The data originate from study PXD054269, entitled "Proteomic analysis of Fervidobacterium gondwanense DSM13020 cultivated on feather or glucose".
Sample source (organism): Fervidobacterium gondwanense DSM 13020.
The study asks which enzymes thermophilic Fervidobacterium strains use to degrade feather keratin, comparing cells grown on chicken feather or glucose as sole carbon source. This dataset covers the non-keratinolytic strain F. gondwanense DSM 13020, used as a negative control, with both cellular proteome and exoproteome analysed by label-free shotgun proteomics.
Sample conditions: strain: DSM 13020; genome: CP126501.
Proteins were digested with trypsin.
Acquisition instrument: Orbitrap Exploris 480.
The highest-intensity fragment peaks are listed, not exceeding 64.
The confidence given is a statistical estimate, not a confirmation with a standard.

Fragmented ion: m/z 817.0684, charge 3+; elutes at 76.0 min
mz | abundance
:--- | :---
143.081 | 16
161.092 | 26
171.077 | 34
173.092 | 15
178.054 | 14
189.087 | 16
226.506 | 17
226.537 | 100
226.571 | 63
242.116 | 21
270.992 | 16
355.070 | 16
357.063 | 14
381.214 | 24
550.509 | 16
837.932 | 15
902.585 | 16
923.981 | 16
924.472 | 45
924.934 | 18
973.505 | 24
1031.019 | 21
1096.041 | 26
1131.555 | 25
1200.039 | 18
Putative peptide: STAEDVATVSEIREGNFYVSFK (confidence 0.90)
Modified residues: none | Elemental formula: C108H165N27O38 | Calculated monoisotopic mass: 2448.1809 Da | Error: +1.0 ppm | Cleavages seen: 6 of 21 | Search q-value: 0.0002 | Protein match: Cellobiose phosphorylase (SAMN02745226_00450, A0A1M7S434) | Position in protein: 203-224 | Residues whose order the peaks leave open: S1-T2, A3-E4, A7-T8, V9-V19, S20-K22
Fragment ions: 161.092 (a2); 171.077 (b2-H2O); 189.087 (b2); 242.116 (b3-H2O); 381.214 (y3); 837.932 (y14^2); 923.981 (y16^2); 973.505 (y17^2); 1031.019 (y18^2)